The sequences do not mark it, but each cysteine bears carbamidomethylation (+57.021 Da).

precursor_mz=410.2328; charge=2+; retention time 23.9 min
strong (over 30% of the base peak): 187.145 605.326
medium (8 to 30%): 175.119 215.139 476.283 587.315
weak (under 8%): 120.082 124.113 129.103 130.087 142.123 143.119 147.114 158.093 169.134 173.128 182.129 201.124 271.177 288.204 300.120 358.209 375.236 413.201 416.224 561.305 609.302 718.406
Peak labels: y1-NH3 at 158.093, int SI-CO at 173.128, y1 at 175.119, a2 at 187.145, int SI at 201.124, b2 at 215.139, y2-NH3 at 271.177, y2 at 288.204, y3-NH3 at 358.209, y3 at 375.236, y4 at 476.283, y5-H2O at 587.315, y5 at 605.326, y6 at 718.406
Peptide candidates: {"TIETSIR": "99%"}
Chemical formula: C34H62N10O13
Calculated mass: 818.4498 Da
Precursor mass error: +1.5 ppm
Share of listed intensity explained: 88%
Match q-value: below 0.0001
From protein: Ribonucleoside-diphosphate reductase (nrdE, Q577C8)
Organism: Brucella abortus
Order not fixed by the main ion series: none

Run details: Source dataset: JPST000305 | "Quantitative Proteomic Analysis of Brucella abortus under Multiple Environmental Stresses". The material is from Brucella abortus. The sample: strain: 104-M; material: cells. The proteins were cleaved with trypsin. Acquisition instrument: Q Exactive.